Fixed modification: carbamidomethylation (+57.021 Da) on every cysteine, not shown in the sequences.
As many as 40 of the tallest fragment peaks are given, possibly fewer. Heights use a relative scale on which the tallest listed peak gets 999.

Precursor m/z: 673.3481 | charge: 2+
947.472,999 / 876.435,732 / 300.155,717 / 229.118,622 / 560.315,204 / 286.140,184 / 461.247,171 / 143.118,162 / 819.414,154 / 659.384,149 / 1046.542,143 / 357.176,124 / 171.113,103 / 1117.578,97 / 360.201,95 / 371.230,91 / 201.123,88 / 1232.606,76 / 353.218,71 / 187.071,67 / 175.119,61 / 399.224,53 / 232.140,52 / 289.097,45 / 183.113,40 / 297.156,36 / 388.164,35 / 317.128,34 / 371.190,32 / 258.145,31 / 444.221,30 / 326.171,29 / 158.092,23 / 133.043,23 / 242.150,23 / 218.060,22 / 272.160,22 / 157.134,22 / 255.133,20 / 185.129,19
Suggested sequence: IDAVAGCVVTGAGR - 99%
Mods: only the fixed ones; Calculated monoisotopic mass: 1344.6820 Da; Matched intensity: 95%; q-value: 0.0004; Neutral mass: 1344.682 Da; Residues whose order the peaks leave open: G11-A12
Ions assigned: [(947.472, "y10"), (876.435, "y9"), (300.155, "b3"), (229.118, "b2"), (560.315, "y6"), (286.140, "DAV internal"), (461.247, "y5"), (143.118, "AV-28 internal"), (819.414, "y8"), (659.384, "y7"), (1046.542, "y11"), (357.176, "DAVA internal"), (171.113, "AV internal"), (1117.578, "y12"), (360.201, "y4"), (371.230, "a4"), (201.123, "a2"), (1232.606, "y13"), (187.071, "DA internal"), (175.119, "y1"), (399.224, "b4"), (232.140, "y2"), (289.097, "AGC internal"), (388.164, "VAGC internal"), (317.128, "GCV internal"), (258.145, "VTG internal"), (444.221, "y5-17"), (158.092, "y1-17"), (133.043, "C(cam) immonium"), (242.150, "AVA internal"), (218.060, "GC internal"), (272.160, "a3")]

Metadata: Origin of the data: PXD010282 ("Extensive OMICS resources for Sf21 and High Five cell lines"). Species listed for the study: Spodoptera frugiperda and Trichoplusia ni. The sample: strain: Sf21; material: cells; extract: tryptic peptides, high pH reversed-phase prefractionated; method: MaxQuant Andromeda peak list, HCD FTMS. Protein cleavage by trypsin. Peaks come from MaxQuant's processed lists, in which most multiply charged fragments are given as 1+.